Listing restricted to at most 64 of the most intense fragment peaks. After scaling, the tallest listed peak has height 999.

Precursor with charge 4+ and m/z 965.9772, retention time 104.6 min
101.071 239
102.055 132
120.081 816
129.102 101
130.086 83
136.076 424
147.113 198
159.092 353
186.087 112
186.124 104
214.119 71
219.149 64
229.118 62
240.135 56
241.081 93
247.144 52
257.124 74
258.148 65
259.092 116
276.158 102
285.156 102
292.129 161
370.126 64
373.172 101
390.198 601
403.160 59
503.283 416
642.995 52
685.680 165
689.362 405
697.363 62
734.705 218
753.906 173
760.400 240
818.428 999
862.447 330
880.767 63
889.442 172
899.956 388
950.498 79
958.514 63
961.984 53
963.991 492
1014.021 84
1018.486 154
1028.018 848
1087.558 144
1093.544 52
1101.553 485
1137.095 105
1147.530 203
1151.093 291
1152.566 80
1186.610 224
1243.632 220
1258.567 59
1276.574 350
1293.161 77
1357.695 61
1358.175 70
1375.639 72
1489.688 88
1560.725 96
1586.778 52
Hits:
1. [Gln->pyro-Glu]-QLAAARGQRLEESLEYQQFVANVEEEEAWINEK: very high
Modified residues: cyclisation to pyroglutamate on the N-terminus | Elemental formula: C169H258N46O58 | Calculated monoisotopic mass: 3859.8653 Da | Precursor mass error: +3.7 ppm | Share of listed intensity explained: 92% | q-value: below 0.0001 | Protein's organism: Mus musculus | Observed mass: 3859.880 Da
Marked peaks:
818.43 b15++
1028.02 b18++
120.08 imm. F
390.20 y3
963.99 b17++
1101.55 b19++
136.08 imm. Y
503.28 y4
689.36 y5
899.96 b16++
159.09 imm. W
1276.57 y10
862.45 b23+++
1151.09 b20++
760.40 y6
101.07 imm. Q
1186.61 b21++
1243.63 b22++
734.71 b19+++
1147.53 y9
147.11 y1
753.91 b14++
889.44 y7
685.68 b18+++
292.13 internal YQ
1018.49 y8
102.06 imm. E
259.09 internal EE
186.09 internal GQ
186.12 internal NV-CO
276.16 y2
285.16 internal VAN
129.10 y1-H2O
373.17 y3-NH3
1560.73 y13
241.08 internal EE-H2O
1489.69 y12
130.09 y1-NH3
1293.16 b23++
257.12 internal QQ
1375.64 y11
214.12 internal NV
258.15 y2-H2O
219.15 internal FV-CO
229.12 internal VE
697.36 b13++
1357.70 b24++
1258.57 y10-H2O
247.14 internal FV
643.00 b17+++
1586.78 b28++

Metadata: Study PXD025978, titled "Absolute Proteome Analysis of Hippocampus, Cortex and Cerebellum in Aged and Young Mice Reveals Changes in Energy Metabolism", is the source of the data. organism=Mus musculus. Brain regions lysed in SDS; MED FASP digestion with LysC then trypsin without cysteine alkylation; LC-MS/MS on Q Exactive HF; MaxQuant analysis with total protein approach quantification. Sample details: strain: C57BL/10J; extract: SDS lysate, MED FASP LysC and trypsin digest. Enzyme used for proteolysis: trypsin. Fragmentation by HCD; spectra measured on Q Exactive HF.